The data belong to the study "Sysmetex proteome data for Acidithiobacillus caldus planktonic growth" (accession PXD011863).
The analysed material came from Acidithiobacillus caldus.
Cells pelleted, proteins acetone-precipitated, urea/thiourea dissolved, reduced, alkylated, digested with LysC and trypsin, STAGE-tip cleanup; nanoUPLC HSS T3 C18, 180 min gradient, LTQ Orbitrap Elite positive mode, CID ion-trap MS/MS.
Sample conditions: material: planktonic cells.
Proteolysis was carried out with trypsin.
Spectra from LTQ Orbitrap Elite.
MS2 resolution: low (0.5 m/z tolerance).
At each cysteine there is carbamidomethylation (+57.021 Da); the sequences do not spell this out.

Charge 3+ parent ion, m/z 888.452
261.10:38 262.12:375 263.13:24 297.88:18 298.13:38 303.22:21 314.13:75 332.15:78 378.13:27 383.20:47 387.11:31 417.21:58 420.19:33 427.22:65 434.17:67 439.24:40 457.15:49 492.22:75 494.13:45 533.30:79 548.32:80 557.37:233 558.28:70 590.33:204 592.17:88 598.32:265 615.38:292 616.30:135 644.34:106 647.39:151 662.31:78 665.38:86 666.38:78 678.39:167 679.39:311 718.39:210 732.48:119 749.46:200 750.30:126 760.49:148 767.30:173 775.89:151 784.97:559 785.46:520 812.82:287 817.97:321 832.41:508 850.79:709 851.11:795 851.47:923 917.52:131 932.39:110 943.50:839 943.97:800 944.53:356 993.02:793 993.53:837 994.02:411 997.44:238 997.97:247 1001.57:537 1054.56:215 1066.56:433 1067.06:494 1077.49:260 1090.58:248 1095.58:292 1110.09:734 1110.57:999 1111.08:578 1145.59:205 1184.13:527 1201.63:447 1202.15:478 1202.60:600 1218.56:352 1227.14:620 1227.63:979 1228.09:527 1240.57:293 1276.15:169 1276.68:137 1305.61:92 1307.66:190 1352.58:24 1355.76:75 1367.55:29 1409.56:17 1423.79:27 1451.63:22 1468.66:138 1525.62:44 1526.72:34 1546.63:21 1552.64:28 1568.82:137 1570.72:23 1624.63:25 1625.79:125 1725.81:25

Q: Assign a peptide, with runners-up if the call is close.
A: IPSFSFVTSEPYIGHLGIQGVGDSR, probability 99%

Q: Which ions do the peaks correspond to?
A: 262.12 = y2+, 434.17 = y4+, 533.30 = y5+, 590.33 = y6+, 718.39 = y7+, 1001.57 = y10+, 598.32 = y12++, 1568.82 = y15+, 784.97 = y15++, 943.50 = y18++, 993.02 = y19++, 1110.09 = y21++, 1227.14 = y23++, 851.11 = y24+++, 298.13 = b3+, 679.39 = b6+, 1095.58 = b10+, 548.32 = b10++, 1355.76 = b12+, 678.39 = b12++, 1468.66 = b13+, 1525.62 = b14+, 832.41 = b15++, 1201.63 = b23++, 775.89 = y15-H2O++, 427.22 = b4-H2O+, 760.49 = b7-H2O+, 1077.49 = b10-H2O+, 1526.72 = b14+ M+1

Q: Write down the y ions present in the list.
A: y2, y4, y5, y6, y7, y10, y12, y15, y18, y19, y21, y23 and y24.

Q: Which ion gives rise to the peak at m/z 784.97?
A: That peak, m/z 784.97, is y15++: the last 15 residues (PYIGHLGIQGVGDSR), charge 2+.

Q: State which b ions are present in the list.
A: b3, b6, b10, b12, b13, b14, b15 and b23.

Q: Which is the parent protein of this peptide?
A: Sulfide-quinone reductase (BAE27_14210, A0A1E7YUC4), residues 184 to 208.